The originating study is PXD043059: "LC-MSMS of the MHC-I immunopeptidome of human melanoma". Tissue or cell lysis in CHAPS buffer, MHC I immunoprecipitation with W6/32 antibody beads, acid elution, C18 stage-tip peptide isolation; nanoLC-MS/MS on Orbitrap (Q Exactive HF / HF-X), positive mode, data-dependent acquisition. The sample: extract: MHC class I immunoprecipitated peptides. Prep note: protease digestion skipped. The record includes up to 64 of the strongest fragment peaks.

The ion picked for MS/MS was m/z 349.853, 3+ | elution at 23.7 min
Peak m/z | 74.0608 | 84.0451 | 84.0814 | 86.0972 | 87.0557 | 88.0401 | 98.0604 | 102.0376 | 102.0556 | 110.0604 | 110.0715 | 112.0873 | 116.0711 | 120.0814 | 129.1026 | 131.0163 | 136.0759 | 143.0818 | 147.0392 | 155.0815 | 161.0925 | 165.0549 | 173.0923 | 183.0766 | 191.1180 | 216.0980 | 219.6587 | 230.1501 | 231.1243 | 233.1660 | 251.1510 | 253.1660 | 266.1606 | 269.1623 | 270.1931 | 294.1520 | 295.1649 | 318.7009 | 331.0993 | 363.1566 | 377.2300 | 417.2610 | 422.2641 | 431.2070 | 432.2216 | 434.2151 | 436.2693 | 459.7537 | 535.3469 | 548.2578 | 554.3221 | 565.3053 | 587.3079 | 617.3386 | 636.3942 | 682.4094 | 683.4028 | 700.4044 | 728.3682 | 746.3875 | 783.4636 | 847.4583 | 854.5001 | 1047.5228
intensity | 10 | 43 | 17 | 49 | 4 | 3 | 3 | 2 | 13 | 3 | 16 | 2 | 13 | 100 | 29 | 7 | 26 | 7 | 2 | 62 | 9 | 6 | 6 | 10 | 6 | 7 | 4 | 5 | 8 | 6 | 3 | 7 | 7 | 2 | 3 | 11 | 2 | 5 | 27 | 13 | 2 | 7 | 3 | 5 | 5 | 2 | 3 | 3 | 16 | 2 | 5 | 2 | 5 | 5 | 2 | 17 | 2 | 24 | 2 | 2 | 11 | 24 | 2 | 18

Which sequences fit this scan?
EAFLRHKM[Oxidation]
Assignment confidence: 0.99

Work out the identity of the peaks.
immonium E-H2O (84.0451), immonium K-NH3 (84.0814), immonium L/I (86.0972), a(1) (102.0556), immonium H (110.0715), immonium R-NH3 (112.0873), immonium F (120.0814), a(2) (173.0923), b(2)-H2O (183.0766), y(2)-CH4SO (230.1501), y(2) (294.1520), internal-FLR (417.2610), internal-RHK (422.2641), y(3) (431.2070), y(7) 2+ (459.7537), internal-LRHK (535.3469), internal-FLRH (554.3221), y(4) (587.3079), b(5) (617.3386), y(5)-CH4SO (636.3942), y(5) (700.4044), y(6)-CH4SO (783.4636), y(6) (847.4583), y(7)-CH4SO (854.5001)

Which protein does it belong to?
Lysine-specific demethylase 4A (KDM4A, O75164), residues 235 to 242.